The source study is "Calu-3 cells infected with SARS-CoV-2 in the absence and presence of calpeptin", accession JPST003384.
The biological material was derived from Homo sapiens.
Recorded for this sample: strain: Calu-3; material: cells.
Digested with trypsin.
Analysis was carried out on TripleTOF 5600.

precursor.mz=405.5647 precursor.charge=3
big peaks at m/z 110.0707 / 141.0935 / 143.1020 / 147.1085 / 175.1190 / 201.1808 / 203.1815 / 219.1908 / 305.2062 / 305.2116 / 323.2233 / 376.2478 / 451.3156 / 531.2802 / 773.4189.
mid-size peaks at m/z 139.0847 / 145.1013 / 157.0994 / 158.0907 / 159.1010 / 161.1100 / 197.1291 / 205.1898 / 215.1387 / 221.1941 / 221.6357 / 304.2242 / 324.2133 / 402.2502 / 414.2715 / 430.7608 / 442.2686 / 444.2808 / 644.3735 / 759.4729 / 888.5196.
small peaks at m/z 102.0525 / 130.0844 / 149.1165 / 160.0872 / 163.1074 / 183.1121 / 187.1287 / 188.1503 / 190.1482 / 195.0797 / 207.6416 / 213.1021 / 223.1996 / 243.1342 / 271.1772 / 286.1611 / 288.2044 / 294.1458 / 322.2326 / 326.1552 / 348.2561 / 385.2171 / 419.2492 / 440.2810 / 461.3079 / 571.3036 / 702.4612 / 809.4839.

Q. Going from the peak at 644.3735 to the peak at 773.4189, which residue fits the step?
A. Delta = 129.0454; match: glutamate (E) (residue mass 129.0426).

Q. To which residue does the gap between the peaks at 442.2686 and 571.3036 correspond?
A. The step is 129.0350; glutamate (E) has residue mass 129.0426 and matches it.

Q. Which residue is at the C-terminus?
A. Arginine (R)

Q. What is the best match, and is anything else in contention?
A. [+304.2054]-HEIENLR
Posterior probability: 0.95
Next best: nothing close

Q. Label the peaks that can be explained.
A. {"110.07": "immonium H", "158.09": "y1-NH3", "175.12": "y1", "221.64": "b1++", "271.18": "y2-NH3", "286.16": "b2++", "288.20": "y2", "305.21": "whole tag", "385.22": "y3-NH3", "402.25": "y3", "414.27": "a1", "442.27": "b1", "531.28": "y4", "571.30": "b2", "644.37": "y5", "773.42": "y6"}

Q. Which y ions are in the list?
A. y1, y2, y3, y4, y5 and y6.

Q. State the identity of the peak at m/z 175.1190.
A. Peak m/z 175.1190 -> y1: the last residue (R), charge 1+.

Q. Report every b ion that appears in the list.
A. b1 and b2.

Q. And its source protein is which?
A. Inverted formin-2 (INF2, Q27J81), residues 683 to 689; number of other genes with the same peptide: 1.